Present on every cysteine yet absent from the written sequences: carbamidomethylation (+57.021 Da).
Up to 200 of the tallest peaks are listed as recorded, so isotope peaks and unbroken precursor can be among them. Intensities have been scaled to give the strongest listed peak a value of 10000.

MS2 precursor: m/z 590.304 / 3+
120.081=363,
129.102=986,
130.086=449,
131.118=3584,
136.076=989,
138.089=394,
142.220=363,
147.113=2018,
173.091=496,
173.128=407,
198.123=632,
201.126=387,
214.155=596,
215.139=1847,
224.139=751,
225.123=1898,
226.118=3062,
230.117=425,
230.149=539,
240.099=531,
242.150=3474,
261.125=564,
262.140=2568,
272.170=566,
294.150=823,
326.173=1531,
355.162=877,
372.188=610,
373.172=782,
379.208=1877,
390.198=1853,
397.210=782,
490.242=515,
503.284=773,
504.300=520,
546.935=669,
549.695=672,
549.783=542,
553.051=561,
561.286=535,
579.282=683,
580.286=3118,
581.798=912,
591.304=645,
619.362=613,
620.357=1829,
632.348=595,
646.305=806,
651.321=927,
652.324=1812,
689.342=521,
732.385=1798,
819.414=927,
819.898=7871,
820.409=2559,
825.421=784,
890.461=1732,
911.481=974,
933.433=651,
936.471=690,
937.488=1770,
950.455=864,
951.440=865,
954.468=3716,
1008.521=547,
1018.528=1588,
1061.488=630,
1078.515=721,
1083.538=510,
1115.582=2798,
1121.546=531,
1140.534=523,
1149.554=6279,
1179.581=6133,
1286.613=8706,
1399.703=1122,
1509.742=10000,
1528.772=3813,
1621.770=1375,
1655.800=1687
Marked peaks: 1509.742: y12-H2O, 1286.613: y10, 819.898: y13-NH3++, 1149.554: y9, 242.150: b2, 262.140: y2, 147.113: y1, 225.123: b2-NH3, 379.208: QLH internal, 390.198: y3, 620.357: b5, 732.385: y6, 1655.800: y13, 1399.703: y11, 129.102: y1-H2O, 819.414: y13-H2O++, 950.455: y7, 373.172: y3-NH3, 503.284: y4, 224.139: b2-H2O, 1078.515: y8, 933.433: y7-NH3, 1061.488: y8-NH3, 372.188: y3-H2O, 214.155: a2, 1121.546: b9-NH3, 130.086: y1-NH3
Assignment: LQQLHAQW[+31.9898]TQLQDK [probable]
Modifications: dioxidation on W8 | Elemental formula: C77H121N23O25 | Share of listed intensity explained: 49% | Bonds covered: 12 of 13 | Protein: Spectrin alpha chain isoform X1 (LOC113494614, A0A7E5VKL6) | Location: 869-882 | Taxon: Trichoplusia ni

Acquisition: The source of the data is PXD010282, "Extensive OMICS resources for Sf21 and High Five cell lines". Species in the dataset: Spodoptera frugiperda and Trichoplusia ni. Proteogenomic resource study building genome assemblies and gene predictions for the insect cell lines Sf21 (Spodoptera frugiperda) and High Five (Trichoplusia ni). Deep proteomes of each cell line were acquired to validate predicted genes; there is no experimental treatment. Experimental condition: strain: High Five; material: cells; extract: tryptic peptides, high pH reversed-phase prefractionated; method: MaxQuant Andromeda peak list, HCD FTMS. Digestion: trypsin. Fragment m/z values are singly charged equivalents where a charge could be assigned, and as recorded otherwise.